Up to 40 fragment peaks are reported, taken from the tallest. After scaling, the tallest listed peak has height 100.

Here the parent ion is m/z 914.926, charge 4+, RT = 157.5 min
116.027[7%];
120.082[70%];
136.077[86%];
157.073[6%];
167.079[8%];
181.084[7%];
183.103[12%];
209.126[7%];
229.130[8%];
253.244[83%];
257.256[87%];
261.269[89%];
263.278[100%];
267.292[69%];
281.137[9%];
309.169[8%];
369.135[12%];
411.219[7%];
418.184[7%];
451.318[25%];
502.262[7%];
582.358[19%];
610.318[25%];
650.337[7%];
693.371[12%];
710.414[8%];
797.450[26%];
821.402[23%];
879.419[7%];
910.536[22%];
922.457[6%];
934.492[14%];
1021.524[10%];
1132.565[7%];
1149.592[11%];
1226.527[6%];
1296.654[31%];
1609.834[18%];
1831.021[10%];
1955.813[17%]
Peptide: (+304.21)-M(+15.99)ASPDGYDC(+57.02)YFDNVGGEFSNTVISQMK(+304.21), 90%
Modified residues: a TMTpro tag on the N-terminus, oxidation on M1, carbamidomethylation on C9 and a TMTpro tag on K27
Matched intensity: 31%
Cleavages seen: 8 of 26
Order not shown by the fragments: M1-S3, P4-G6, Y7-V14, G15-V22
Fragment matches: 120.082 is imm(F) | 136.077 is imm(Y) | 451.318 is y1 | 582.358 is y2 | 610.318 is b3 | 710.414 is y3 | 797.450 is y4 | 879.419 is b6 | 910.536 is y5 | 1955.813 is b14

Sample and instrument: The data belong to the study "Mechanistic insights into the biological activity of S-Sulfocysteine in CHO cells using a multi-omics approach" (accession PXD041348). Sample source (organism): Cricetulus griseus. Sample details: run type: fraction series; strain: CHO-K1 GS; material: cells; extract: tryptic peptides, high pH reversed-phase fraction; fraction: fraction 3. Proteins were cut into peptides with trypsin. Acquired on timsTOF Pro.